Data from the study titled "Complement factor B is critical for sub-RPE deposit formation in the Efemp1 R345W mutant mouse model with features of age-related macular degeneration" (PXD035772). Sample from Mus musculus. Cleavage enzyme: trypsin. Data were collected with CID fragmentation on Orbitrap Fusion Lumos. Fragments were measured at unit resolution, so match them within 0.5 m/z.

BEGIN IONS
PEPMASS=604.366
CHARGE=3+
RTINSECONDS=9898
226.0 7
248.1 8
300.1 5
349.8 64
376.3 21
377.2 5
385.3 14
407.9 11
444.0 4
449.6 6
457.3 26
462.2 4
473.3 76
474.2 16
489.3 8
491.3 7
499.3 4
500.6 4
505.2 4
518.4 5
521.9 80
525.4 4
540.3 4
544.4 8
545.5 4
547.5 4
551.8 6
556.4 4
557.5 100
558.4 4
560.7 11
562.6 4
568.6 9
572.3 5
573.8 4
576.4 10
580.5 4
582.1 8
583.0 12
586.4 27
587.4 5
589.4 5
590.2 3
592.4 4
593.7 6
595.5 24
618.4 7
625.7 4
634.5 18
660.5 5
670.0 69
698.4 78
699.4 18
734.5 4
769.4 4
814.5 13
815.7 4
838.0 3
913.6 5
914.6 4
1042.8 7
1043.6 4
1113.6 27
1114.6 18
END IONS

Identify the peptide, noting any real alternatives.
[TMT6plex]-IFQPVVEAPGAPK[TMT6plex]
ID confidence: confident

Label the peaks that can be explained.
349.8 = y5^2, 376.3 = y1, 377.2 = y1+i, 385.3 = y6^2, 407.9 = b5^2, 457.3 = b6^2, 473.3 = y2, 474.2 = y2+i, 499.3 = y8^2, 521.9 = b7^2, 544.4 = y3, 557.5 = b8^2, 618.4 = b3, 634.5 = b10^2, 670.0 = b11^2, 698.4 = y5, 699.4 = y5+i, 769.4 = y6, 814.5 = b5, 815.7 = b5+i, 913.6 = b6, 1113.6 = b8, 1114.6 = b8+i

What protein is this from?
Death-inducer obliterator 1 (Dido1, Q8C9B9), residues 381 to 393.